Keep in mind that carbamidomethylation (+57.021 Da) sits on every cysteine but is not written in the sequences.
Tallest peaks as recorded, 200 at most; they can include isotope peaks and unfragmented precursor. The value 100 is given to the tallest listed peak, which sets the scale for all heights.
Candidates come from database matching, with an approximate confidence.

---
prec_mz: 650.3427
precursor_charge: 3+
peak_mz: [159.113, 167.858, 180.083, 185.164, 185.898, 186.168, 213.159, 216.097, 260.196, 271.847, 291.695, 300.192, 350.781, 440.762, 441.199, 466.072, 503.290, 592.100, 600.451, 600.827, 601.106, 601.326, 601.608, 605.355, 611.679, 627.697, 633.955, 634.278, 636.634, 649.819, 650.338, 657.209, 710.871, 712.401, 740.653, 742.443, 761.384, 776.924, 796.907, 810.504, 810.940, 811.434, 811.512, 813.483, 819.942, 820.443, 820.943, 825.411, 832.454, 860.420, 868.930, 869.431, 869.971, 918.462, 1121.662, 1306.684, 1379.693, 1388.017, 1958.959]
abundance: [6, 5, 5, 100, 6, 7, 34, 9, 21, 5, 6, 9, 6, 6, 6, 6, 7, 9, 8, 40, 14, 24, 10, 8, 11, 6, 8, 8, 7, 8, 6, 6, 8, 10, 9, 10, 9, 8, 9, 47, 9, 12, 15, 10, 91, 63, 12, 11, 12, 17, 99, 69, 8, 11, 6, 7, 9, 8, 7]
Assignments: y2 +LK = 260.196 | y8 = 810.504 | y12 = 1306.684 | y13 2+ +N = 710.871 | y14 2+ +T = 761.384 | y15 2+ +A = 796.907 | y16 2+ +G = 825.411 | y17 2+ +S = 868.930 | y18 2+ +V = 918.462 | b2 +LV = 213.159 | b3 +S = 300.192 | y11-H3PO4 = 1121.662 | y14-H3PO4 2+ = 712.401 | y17-H3PO4 2+ = 819.942 | y17-NH3 2+ = 860.420 | b15-H3PO4 = 1379.693 | a2 = 185.164 | precursor 3+ = 650.338 | internal TN = 216.097 | a2 iso1 = 186.168 | y8 iso1 = 811.512 | y17-H3PO4 2+ iso1 = 820.443 | y17-H3PO4 2+ iso2 = 820.943 | y17 2+ iso1 = 869.431
Interpretation: LVSGATNSNS(+79.97)KPGSPVILK, 70%; or LVSGATNS(+79.97)NSKPGSPVILK, 20%
The peaks do not settle the modification site.
Measured neutral mass: 1948.006 Da

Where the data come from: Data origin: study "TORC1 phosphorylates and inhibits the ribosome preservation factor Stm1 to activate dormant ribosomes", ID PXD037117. Organisms in this study: Saccharomyces cerevisiae and Homo sapiens. Measurements were performed with Orbitrap Fusion Lumos as the instrument.